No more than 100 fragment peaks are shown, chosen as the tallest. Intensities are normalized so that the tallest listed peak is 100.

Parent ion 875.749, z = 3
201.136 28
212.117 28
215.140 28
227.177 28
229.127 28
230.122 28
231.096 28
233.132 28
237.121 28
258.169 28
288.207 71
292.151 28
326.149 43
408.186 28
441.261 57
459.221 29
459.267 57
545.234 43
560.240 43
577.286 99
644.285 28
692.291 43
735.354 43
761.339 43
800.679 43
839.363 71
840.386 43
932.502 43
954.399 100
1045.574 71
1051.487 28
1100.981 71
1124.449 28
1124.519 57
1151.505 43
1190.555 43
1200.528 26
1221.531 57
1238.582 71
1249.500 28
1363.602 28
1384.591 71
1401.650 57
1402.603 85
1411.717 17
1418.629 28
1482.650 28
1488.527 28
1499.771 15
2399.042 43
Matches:
* IIPTLEEYQHYNGIDFDC[+57.0215]ELR (0.90)
Mods: carbamidomethylation on C18; Chemical formula: C117H173N29O38S; Theoretical neutral mass: 2624.2217 Da; Matched intensity: 39%; Bonds covered: 9 of 20; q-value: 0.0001; Neutral mass: 2624.225 Da; Stretches of unproven order: L5-N12, G13-I14, C18-E19, L20-R21
Assignments:
y2 288.207
y4 577.286
y5 692.291
y6 839.363
y7 954.399
y9 1124.519
y17++ 1100.981
y18++ 1151.505
y19 2399.042
b2 227.177
y4-NH3 560.240
y10-NH3 1221.531
y11-NH3 1384.591
y12-NH3++ 761.339

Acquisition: Source organism: Oncorhynchus mykiss. Sample details: material: posterior intestinal mucosa; treatment: Yersinia ruckeri biotype 1 (CSF007-82) bath exposure; time: 3 days post exposure; extract: FASP tryptic digest. The protease used was trypsin. The data come from TripleTOF 5600.